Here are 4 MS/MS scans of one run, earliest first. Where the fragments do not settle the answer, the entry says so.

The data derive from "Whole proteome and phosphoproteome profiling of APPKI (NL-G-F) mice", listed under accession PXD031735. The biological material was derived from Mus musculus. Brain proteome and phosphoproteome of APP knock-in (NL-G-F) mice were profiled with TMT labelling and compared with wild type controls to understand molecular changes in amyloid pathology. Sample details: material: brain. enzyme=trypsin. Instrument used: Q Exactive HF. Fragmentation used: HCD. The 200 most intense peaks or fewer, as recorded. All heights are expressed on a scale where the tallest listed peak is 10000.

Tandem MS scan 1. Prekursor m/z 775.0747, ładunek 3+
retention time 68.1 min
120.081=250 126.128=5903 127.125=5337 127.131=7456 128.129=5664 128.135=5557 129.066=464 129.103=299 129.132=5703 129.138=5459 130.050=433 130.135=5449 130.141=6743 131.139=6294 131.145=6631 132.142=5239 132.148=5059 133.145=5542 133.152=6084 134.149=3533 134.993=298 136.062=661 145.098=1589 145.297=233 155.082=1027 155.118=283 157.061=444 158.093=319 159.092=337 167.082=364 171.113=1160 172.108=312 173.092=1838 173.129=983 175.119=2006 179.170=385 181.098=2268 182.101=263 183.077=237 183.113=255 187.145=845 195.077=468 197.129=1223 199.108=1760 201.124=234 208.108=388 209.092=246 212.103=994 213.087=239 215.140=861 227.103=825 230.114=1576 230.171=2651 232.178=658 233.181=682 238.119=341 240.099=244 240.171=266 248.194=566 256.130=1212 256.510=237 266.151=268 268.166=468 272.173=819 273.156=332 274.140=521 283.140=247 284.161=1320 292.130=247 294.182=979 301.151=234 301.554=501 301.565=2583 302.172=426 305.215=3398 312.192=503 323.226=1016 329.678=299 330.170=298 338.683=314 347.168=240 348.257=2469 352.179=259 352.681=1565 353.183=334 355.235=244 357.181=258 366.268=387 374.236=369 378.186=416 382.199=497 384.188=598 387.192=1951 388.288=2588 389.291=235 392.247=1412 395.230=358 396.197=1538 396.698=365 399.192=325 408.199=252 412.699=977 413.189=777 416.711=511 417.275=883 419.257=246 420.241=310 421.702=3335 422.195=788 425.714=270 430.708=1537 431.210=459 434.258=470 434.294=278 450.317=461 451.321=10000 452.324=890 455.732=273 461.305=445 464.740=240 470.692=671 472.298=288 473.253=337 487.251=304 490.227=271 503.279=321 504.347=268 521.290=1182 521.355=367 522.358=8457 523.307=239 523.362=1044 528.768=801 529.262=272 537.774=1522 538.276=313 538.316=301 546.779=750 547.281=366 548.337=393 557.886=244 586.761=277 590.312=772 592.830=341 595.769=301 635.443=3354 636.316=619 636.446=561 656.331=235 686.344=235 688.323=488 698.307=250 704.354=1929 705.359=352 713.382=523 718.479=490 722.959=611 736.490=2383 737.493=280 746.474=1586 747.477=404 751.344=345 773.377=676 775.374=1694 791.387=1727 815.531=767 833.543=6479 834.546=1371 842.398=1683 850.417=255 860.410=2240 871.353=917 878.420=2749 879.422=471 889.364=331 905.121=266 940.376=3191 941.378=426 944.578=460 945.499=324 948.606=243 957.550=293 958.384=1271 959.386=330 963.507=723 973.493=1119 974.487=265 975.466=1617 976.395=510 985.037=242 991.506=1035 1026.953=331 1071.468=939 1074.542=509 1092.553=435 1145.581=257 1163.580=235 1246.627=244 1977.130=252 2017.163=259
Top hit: [TMTpro]-SES[Phospho]NSSITATQPTLAK[TMTpro]
P(correct): 98%
Lower-ranked matches: none close
Peak assignments: 126.128 reporter ion, 127.125 reporter ion, 127.131 reporter ion, 128.129 reporter ion, 128.135 reporter ion, 129.132 reporter ion, 129.138 reporter ion, 130.135 reporter ion, 130.141 reporter ion, 131.139 reporter ion, 131.145 reporter ion, 132.142 reporter ion, 132.148 reporter ion, 133.145 reporter ion, 133.152 reporter ion, 134.149 reporter ion, 256.130 int. TAT-H2O, 274.140 int. TAT, 283.140 int. ATQ-H2O, 284.161 int. SIT-H2O, 294.182 int. PTL-H2O, 301.151 int. ATQ, 302.172 int. SIT, 305.215 tag ion, 312.192 int. PTL, 392.247 b1+, 417.275 y5++, 434.294 y1-NH3+, 451.321 y1+, 452.324 y1+ isotope, 472.298 y6-H2O++, 503.279 b2-H2O+, 504.347 y2-H2O+, 521.290 b2+, 522.358 y2+, 523.362 y2+ isotope, 590.312 b3-H3PO4+, 635.443 y3+, 636.446 y3+ isotope, 704.354 b4-H3PO4+, 705.359 b4-H3PO4+ isotope, 718.479 y4-H2O+, 736.490 y4+, 737.493 y4+ isotope, 791.387 b5-H3PO4+, 815.531 y5-H2O+, 833.543 y5+, 834.546 y5+ isotope, 871.353 b5-H2O+, 878.420 b6-H3PO4+, 879.422 b6-H3PO4+ isotope, 889.364 b5+, 944.578 y6-NH3+, 958.384 b6-H2O+, 959.386 b6-H2O+ isotope, 976.395 b6+, 991.506 b7-H3PO4+, 1071.468 b7-H2O+, 1092.553 b8-H3PO4+, 1163.580 b9-H3PO4+

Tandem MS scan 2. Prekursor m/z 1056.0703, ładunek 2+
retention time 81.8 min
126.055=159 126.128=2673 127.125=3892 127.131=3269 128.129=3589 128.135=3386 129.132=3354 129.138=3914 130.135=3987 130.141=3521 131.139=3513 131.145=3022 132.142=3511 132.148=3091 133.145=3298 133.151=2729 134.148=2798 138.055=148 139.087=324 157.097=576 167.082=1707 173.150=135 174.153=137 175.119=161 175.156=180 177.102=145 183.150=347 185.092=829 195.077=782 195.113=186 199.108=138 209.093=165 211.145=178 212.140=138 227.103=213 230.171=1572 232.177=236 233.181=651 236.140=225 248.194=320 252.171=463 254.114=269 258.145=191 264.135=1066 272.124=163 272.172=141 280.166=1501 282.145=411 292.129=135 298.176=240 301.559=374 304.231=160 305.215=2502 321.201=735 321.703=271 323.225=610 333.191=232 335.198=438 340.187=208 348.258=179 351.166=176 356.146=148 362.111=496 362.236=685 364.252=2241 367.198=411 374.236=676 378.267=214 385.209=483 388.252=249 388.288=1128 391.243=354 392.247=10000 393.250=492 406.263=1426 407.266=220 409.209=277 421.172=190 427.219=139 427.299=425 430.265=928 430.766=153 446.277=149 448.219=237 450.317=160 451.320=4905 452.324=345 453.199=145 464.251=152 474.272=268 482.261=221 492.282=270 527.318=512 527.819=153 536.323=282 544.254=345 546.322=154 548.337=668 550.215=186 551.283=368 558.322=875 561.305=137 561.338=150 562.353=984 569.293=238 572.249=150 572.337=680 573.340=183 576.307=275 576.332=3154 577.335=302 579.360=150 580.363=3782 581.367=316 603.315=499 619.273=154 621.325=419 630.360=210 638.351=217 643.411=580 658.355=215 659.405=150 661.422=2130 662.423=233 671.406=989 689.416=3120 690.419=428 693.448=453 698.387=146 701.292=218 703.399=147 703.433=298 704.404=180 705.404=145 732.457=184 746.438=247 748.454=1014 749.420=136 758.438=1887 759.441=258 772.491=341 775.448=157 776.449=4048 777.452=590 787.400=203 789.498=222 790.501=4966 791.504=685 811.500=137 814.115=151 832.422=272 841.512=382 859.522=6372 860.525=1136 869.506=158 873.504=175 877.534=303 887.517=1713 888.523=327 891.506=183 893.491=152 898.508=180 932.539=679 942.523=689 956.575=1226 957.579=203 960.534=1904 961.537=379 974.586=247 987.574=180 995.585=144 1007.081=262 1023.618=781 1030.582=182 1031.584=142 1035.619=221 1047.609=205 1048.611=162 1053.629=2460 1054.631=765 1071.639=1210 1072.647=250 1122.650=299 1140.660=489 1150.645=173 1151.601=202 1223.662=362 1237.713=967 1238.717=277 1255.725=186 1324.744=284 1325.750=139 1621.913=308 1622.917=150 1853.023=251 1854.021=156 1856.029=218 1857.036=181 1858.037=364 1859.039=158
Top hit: [TMTpro]-SPSLSPSPPS[Phospho]PIEK[TMTpro]
P(correct): 70%
Lower-ranked matches: [TMTpro]-SPSLSPS[Phospho]PPSPIEK[TMTpro] - 30%
Positional isomers that this scan does not fully resolve.
Peak assignments for the leading candidate: 126.128 reporter ion, 127.125 reporter ion, 127.131 reporter ion, 128.129 reporter ion, 128.135 reporter ion, 129.132 reporter ion, 129.138 reporter ion, 130.135 reporter ion, 130.141 reporter ion, 131.139 reporter ion, 131.145 reporter ion, 132.142 reporter ion, 132.148 reporter ion, 133.145 reporter ion, 133.151 reporter ion, 134.148 reporter ion, 157.097 int. PS-CO, 167.082 int. PS-H2O, 183.150 int. PI-CO, 185.092 int. PS, 195.113 int. PP, 211.145 int. PI, 254.114 int. SPS-H2O, 264.135 int. PSP-H2O, 272.124 int. SPS, 280.166 int. PSL-H2O, 282.145 int. PSP, 298.176 int. PSL, 305.215 tag ion, 340.187 int. PIE, 362.111 int. PPS[Phospho], 364.252 a1+, 385.209 int. PSLS, 392.247 b1+, 393.250 b1+ isotope, 451.320 y1+, 452.324 y1+ isotope, 482.261 int. PSLSP, 527.318 y7-H3PO4++, 527.819 y7-H3PO4++ isotope, 548.337 a3+, 558.322 b3-H2O+, 562.353 y2-H2O+, 569.293 int. PSLSPS, 572.249 int. PPS[Phospho]PI, 576.307 y7++, 576.332 b3+, 577.335 b3+ isotope, 580.363 y2+, 581.367 y2+ isotope, 661.422 a4+, 662.423 a4+ isotope, 671.406 b4-H2O+, 689.416 b4+, 690.419 b4+ isotope, 693.448 y3+, 701.292 int. PPS[Phospho]PIE, 748.454 a5+, 758.438 b5-H2O+, 759.441 b5-H2O+ isotope, 772.491 y4-H2O+, 776.449 b5+, 777.452 b5+ isotope, 790.501 y4+, 791.504 y4+ isotope, 859.522 y5-H3PO4+, 860.525 y5-H3PO4+ isotope, 873.504 b6+, 932.539 a7+, 942.523 b7-H2O+, 956.575 y6-H3PO4+, 957.579 y6-H3PO4+ isotope, 960.534 b7+, 961.537 b7+ isotope, 1007.081 precursor-H3PO4++, 1053.629 y7-H3PO4+, 1054.631 y7-H3PO4+ isotope, 1140.660 y8-H3PO4+, 1151.601 y7+, 1223.662 b10-H3PO4+, 1237.713 y9-H3PO4+, 1238.717 y9-H3PO4+ isotope, 1324.744 y10-H3PO4+, 1325.750 y10-H3PO4+ isotope, 1621.913 y13-H3PO4+, 1622.917 y13-H3PO4+ isotope

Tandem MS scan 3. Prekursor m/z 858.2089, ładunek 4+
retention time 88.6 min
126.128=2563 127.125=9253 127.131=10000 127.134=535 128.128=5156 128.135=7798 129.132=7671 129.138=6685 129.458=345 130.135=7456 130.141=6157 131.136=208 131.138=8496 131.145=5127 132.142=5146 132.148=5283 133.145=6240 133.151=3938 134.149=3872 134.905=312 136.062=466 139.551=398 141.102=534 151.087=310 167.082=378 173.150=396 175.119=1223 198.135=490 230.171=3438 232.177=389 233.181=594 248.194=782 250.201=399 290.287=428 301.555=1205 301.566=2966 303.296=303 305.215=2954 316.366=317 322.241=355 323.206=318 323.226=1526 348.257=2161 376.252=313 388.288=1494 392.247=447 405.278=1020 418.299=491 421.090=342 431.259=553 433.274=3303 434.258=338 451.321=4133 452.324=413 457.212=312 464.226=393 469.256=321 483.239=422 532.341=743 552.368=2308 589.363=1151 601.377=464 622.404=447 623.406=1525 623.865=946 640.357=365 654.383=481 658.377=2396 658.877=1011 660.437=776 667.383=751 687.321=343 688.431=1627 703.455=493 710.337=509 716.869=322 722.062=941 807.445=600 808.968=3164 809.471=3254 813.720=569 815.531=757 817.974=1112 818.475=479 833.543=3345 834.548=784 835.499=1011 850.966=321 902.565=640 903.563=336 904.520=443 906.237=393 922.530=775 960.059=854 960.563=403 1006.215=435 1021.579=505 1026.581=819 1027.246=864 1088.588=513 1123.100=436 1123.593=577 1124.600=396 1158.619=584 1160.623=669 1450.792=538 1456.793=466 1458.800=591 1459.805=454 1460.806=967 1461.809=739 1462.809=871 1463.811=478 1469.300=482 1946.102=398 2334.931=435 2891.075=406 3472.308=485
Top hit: [TMTpro]-QVGVFSPARS[Phospho]PGTEEAK[TMTpro]S[Phospho]PLATK[TMTpro]
P(correct): 98%
Lower-ranked matches: none close
Peak assignments: 126.128 reporter ion, 127.125 reporter ion, 127.131 reporter ion, 127.134 reporter ion, 128.128 reporter ion, 128.135 reporter ion, 129.132 reporter ion, 129.138 reporter ion, 130.135 reporter ion, 130.141 reporter ion, 131.136 reporter ion, 131.138 reporter ion, 131.145 reporter ion, 132.142 reporter ion, 132.148 reporter ion, 133.145 reporter ion, 133.151 reporter ion, 134.149 reporter ion, 305.215 tag ion, 405.278 a1+, 433.274 b1+, 451.321 y1+, 452.324 y1+ isotope, 532.341 b2+, 552.368 y2+, 589.363 b3+, 623.406 y3+, 623.865 b9++, 658.377 b10-H3PO4++, 658.877 b10-H3PO4++ isotope, 660.437 a4+, 688.431 b4+, 703.455 y8-H3PO4++, 815.531 y5-H2O+, 833.543 y5+, 834.548 y5+ isotope, 835.499 b5+, 902.565 y6-H3PO4+, 903.563 y6-H3PO4+ isotope, 904.520 b6-H2O+, 922.530 b6+, 960.059 y13-H3PO4++, 960.563 y13-H3PO4++ isotope

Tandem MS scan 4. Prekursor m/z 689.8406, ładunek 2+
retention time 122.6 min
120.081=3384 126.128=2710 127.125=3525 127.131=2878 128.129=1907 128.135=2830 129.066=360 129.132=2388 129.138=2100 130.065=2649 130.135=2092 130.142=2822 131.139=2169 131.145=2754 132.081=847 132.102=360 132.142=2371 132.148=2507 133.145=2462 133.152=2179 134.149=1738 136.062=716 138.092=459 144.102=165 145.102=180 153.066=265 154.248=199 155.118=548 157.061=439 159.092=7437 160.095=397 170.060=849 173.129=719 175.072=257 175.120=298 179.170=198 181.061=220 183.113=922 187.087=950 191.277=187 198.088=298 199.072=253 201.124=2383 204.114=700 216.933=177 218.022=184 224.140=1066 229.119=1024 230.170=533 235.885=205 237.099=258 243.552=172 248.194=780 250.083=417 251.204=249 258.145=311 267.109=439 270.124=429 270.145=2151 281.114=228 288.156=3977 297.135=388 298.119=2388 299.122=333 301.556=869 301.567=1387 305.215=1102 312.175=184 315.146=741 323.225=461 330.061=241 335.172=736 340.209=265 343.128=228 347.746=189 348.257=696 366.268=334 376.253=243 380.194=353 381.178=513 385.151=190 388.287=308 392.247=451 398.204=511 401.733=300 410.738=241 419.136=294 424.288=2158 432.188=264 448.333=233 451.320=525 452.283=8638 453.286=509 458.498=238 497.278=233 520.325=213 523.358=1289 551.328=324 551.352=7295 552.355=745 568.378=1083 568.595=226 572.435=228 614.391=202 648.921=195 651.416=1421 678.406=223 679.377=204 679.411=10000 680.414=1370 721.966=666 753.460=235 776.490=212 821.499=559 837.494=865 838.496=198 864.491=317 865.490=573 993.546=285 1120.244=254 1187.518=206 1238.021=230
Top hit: [TMTpro]-FVQWQSS[Phospho]I
P(correct): 80%
Lower-ranked matches: [TMTpro]-FVQWQS[Phospho]SI - 20%
Positional isomers that this scan does not fully resolve.
Peak assignments for the leading candidate: 120.081 imm(F), 126.128 reporter ion, 127.125 reporter ion, 127.131 reporter ion, 128.129 reporter ion, 128.135 reporter ion, 129.132 reporter ion, 129.138 reporter ion, 130.135 reporter ion, 130.142 reporter ion, 131.139 reporter ion, 131.145 reporter ion, 132.142 reporter ion, 132.148 reporter ion, 133.145 reporter ion, 133.152 reporter ion, 134.149 reporter ion, 159.092 imm(W), 160.095 imm(W) isotope, 201.124 y2-H3PO4+, 288.156 y3-H3PO4+, 305.215 tag ion, 315.146 int. QW, 424.288 a1+, 452.283 b1+, 453.286 b1+ isotope, 523.358 a2+, 551.352 b2+, 552.355 b2+ isotope, 651.416 a3+, 679.411 b3+, 680.414 b3+ isotope, 837.494 a4+, 838.496 a4+ isotope, 865.490 b4+, 993.546 b5+